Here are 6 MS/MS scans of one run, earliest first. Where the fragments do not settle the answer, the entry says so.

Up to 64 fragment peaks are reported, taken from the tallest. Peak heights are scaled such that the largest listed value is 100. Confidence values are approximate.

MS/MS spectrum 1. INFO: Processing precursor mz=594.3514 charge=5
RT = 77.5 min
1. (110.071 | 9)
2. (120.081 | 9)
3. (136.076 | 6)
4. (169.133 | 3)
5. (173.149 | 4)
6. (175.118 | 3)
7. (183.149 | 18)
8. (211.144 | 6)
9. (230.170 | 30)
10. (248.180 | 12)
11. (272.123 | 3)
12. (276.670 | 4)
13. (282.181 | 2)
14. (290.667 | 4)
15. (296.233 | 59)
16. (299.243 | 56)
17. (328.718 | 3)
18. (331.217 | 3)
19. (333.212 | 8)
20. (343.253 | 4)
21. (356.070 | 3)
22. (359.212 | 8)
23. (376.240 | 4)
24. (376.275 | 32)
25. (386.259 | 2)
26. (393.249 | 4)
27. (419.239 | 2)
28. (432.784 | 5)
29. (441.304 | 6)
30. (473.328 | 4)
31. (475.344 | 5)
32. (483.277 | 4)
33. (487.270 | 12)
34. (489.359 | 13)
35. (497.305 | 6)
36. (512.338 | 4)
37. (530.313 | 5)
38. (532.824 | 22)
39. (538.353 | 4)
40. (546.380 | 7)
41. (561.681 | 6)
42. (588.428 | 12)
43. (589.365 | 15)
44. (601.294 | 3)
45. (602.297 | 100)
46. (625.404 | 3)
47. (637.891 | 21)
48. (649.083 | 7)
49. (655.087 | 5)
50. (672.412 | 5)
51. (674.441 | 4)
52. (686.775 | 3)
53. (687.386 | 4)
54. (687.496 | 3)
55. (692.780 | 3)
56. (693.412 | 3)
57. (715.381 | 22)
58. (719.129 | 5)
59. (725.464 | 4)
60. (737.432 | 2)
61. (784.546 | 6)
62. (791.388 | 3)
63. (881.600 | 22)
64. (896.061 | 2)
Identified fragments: 376.275 is y1 +K(tmt), 489.359 is y2 +I, 588.428 is y3 +V, 687.496 is y4 +V, 784.546 is y5 +P, 881.600 is y6 +P, 441.304 is y6^2, 359.212 is b1 +(tmt)-E, 487.270 is b2 +Q, 602.297 is b3 +D, 715.381 is b4 +L, 331.217 is a1, 687.386 is a4, 272.123 is int(AEA), 282.181 is int(PLA), 393.249 is int(PPVV), 230.170 is intact tag
Best match: (tmt)-EQDLPLAEAVRPK(tmt)T(ph)PPVVIK(tmt), 99%

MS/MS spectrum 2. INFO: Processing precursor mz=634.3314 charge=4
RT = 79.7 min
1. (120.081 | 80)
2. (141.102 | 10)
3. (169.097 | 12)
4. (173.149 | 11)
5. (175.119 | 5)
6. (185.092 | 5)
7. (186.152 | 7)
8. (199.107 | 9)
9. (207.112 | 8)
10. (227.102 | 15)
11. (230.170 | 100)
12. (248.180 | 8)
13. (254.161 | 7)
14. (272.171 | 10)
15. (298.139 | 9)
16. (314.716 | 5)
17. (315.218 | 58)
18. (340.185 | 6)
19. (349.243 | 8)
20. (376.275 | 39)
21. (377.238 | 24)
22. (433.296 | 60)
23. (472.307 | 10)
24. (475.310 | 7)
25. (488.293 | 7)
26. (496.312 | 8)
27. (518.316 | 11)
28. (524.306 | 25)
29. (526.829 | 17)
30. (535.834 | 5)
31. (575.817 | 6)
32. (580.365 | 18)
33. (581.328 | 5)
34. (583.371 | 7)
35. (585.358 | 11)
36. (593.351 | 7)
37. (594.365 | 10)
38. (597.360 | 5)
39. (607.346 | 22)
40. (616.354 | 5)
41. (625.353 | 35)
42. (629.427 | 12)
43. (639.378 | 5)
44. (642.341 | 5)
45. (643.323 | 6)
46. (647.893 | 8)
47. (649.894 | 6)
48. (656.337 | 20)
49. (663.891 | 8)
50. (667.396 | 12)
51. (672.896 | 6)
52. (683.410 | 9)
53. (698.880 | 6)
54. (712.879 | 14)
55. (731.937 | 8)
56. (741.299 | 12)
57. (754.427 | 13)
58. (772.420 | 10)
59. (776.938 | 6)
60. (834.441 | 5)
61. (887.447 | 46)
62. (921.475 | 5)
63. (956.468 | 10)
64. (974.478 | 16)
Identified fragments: 376.275 is y1 +K(tmt), 629.427 is y3 +PR, 315.218 is y3^2, 575.817 is y7^2, 377.238 is b1 +(tmt)-F, 524.306 is b2 +F, 625.353 is b3 +T, 772.420 is b4 +F, 887.447 is b5 +D, 974.478 is b6 +S, 526.829 is y7-98^2, 583.371 is y8-98^2, 647.893 is y9-98^2, 683.410 is y10-98^2, 731.937 is y11-98^2, 607.346 is b3-18, 956.468 is b6-18, 349.243 is a1, 496.312 is a2, 597.360 is a3, 141.102 is int(PA-28), 169.097 is int(PA), 185.092 is int(SP), 254.161 is int(PR), 298.139 is int(PAE), 340.185 is int(ELP), 120.081 is F immonium, 230.170 is intact tag
Best match: (tmt)-FFTFDSPAELPSRT(ph)PRK(tmt), 75%; (tmt)-FFTFDSPAELPS(ph)RTPRK(tmt), 10%
Localization is not certain.

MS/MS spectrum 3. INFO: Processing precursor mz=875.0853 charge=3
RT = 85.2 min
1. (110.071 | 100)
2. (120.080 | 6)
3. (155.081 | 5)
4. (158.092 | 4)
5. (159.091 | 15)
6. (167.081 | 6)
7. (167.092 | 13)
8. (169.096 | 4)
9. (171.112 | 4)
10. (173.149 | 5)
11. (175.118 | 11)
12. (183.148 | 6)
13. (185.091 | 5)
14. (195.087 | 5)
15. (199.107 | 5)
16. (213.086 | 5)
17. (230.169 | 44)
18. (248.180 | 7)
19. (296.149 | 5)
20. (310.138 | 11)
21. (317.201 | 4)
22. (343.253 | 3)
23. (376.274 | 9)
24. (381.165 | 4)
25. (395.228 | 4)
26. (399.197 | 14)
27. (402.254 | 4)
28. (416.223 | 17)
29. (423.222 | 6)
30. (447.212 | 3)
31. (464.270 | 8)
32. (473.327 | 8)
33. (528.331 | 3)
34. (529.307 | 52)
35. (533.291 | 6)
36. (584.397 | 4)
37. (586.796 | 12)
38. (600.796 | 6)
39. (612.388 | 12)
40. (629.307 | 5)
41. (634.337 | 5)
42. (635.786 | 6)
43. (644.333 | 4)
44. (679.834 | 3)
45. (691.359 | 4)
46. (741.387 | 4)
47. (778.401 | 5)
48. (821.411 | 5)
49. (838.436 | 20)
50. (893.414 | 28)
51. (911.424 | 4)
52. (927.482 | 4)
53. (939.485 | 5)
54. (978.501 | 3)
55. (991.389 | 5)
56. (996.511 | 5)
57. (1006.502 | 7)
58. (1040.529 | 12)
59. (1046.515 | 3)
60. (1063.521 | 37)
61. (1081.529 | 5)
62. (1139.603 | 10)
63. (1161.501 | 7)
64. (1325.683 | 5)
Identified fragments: 175.118 is y1 +R, 416.223 is y4 +PGS, 529.307 is y5 +I, 644.333 is y6 +D, 741.387 is y7 +P, 838.436 is y8 +P, 939.485 is y9 +T, 1040.529 is y10 +T, 1139.603 is y11 +V, 1325.683 is y12 +W, 317.201 is b1 +(tmt)-S, 464.270 is b2 +F, 991.389 is b7, 1161.501 is b9 +LG, 893.414 is b14^2, 158.092 is y1-17, 399.197 is y4-17, 821.411 is y8-17, 533.291 is b3-98, 634.337 is b4-98, 691.359 is b5-98, 778.401 is b6-98, 1006.502 is b8-98, 1063.521 is b9-98, 600.796 is b10-98^2, 155.081 is int(PG), 167.092 is int(GH-28), 171.112 is int(LG), 185.091 is int(PD-28), 195.087 is int(GH), 199.107 is int(TP), 213.086 is int(PD), 310.138 is int(PPD), 381.165 is int(GHW), 423.222 is int(PPDI), 110.071 is H immonium, 120.080 is F immonium, 159.091 is W immonium, 230.169 is intact tag
Best match: (tmt)-SFS(ph)TGSDLGHWVTTPPDIPGSR, 60%; (tmt)-SFSTGS(ph)DLGHWVTTPPDIPGSR, 20%; (tmt)-SFST(ph)GSDLGHWVTTPPDIPGSR, 15%
Localization is not certain.

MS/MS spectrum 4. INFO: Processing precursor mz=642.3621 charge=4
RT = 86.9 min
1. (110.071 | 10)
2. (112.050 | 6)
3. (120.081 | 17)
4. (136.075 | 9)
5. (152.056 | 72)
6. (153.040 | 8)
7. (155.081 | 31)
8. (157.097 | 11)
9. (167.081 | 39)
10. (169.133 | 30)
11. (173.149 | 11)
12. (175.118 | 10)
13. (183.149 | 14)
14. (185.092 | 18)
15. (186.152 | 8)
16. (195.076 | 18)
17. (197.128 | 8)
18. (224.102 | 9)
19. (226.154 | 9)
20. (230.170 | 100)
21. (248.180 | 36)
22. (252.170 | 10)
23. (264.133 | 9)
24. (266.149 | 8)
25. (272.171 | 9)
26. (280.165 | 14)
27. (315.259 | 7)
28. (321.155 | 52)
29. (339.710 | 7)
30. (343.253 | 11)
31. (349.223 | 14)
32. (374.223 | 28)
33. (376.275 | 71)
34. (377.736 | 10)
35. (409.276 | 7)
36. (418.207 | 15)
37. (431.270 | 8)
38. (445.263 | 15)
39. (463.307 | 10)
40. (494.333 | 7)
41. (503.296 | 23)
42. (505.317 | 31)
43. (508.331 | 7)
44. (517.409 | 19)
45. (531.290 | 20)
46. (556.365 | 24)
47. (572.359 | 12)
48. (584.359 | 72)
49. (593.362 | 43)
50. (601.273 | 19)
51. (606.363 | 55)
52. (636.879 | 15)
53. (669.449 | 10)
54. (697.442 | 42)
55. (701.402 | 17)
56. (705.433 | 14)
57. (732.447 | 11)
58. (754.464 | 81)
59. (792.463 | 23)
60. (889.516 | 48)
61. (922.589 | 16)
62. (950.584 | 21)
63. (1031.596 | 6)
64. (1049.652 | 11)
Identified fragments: 376.275 is y1 +K(tmt), 505.317 is y2 +E, 606.363 is y3 +T, 705.433 is y4 +V, 792.463 is y5 +S, 889.516 is y6 +P, 445.263 is y6^2, 374.223 is b2 +(tmt)-GS, 584.359 is b4 +PL, 697.442 is b5 +L, 754.464 is b6 +G, 950.584 is b8 +PV, 1049.652 is b9 +V, 556.365 is a4, 669.449 is a5, 922.589 is a8, 230.170 is intact tag
Best match: (tmt)-GSPLLGPVVPGPS(ph)PIPSVTEK(tmt), 99%

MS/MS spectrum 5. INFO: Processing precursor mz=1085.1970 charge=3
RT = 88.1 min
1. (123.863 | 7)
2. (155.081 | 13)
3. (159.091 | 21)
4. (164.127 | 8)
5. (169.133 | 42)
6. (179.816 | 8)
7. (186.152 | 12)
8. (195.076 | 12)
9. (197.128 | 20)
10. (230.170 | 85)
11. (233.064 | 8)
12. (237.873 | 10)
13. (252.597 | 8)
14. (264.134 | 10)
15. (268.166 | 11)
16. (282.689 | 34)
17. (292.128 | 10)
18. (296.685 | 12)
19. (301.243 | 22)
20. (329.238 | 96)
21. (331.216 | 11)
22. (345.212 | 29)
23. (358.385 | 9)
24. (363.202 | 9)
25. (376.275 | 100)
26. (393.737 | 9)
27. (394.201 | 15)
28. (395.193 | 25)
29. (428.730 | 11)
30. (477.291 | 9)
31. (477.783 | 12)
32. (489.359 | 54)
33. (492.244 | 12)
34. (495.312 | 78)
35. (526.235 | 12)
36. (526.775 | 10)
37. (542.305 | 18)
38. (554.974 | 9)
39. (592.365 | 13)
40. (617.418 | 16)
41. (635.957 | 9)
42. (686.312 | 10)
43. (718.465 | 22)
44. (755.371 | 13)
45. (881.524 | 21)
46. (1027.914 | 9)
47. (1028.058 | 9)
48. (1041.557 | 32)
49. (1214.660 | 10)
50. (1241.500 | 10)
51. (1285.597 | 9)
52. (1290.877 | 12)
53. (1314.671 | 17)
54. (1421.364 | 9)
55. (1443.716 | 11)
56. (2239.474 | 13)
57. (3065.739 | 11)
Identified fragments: 376.275 is y1 +K(tmt), 489.359 is y2 +I, 617.418 is y3 +Q, 718.465 is y4 +T, 881.524 is y5 +Y, 1041.557 is y6 +C(cam), 1314.671 is y8 +SW, 1443.716 is y9 +E, 329.238 is b1 +(tmt)-V, 495.312 is b3-98, 592.365 is b4-98, 301.243 is a1, 155.081 is int(GP), 169.133 is int(PV-28), 197.128 is int(PV), 268.166 is int(PVA), 363.202 is int(PPPA), 395.193 is int(PPAE), 492.244 is int(PPPAE), 526.235 is int(PPAEM), 159.091 is W immonium, 230.170 is intact tag
Best match: (tmt)-VPS(ph)PPPPAEMSSGPVAESWC(cam)YTQIK(tmt), 99%

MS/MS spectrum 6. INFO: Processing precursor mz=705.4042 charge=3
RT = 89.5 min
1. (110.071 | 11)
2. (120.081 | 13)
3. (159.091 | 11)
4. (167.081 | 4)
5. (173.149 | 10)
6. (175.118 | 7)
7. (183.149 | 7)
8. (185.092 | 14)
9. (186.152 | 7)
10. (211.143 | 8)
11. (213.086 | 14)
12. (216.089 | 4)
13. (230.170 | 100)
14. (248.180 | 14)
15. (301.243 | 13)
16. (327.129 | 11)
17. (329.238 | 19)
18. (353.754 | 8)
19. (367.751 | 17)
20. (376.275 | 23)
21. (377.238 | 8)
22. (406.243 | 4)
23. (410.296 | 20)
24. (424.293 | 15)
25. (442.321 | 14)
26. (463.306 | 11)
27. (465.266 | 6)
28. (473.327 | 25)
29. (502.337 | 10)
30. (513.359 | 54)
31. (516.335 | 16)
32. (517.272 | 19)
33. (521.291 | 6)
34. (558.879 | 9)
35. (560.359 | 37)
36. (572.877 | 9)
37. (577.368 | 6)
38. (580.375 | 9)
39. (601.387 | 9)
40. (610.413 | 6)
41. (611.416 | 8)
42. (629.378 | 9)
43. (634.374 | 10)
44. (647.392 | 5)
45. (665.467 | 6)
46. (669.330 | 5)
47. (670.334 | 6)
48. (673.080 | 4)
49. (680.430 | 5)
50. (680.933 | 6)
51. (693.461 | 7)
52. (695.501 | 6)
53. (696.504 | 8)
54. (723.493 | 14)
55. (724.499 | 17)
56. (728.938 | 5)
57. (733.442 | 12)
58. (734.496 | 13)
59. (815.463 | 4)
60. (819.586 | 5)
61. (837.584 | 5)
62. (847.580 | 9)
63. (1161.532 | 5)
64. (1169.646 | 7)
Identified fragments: 376.275 is y1 +K(tmt), 463.306 is y2 +S, 560.359 is y3 +P, 377.238 is b1 +(tmt)-F, 734.496 is b2 +K(tmt), 367.751 is b2^2, 847.580 is b3 +I, 424.293 is b3^2, 516.335 is b5^2 +PS, 572.877 is b6^2 +L, 601.387 is b7^2 +G, 629.378 is y4-98, 815.463 is y5-98, 1169.646 is y9-98, 728.938 is b9-98^2, 819.586 is a3, 120.081 is F immonium, 159.091 is W immonium, 230.170 is intact tag
Best match: (tmt)-FK(tmt)IPSLGWS(ph)PSK(tmt), 99%

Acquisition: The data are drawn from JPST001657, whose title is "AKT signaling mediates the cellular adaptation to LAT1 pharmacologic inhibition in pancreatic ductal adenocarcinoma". The sample was taken from Homo sapiens. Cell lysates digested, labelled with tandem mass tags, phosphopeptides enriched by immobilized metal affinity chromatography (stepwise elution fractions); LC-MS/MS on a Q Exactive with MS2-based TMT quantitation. Protease: trypsin. The mass spectrometer used for acquisition was Q Exactive.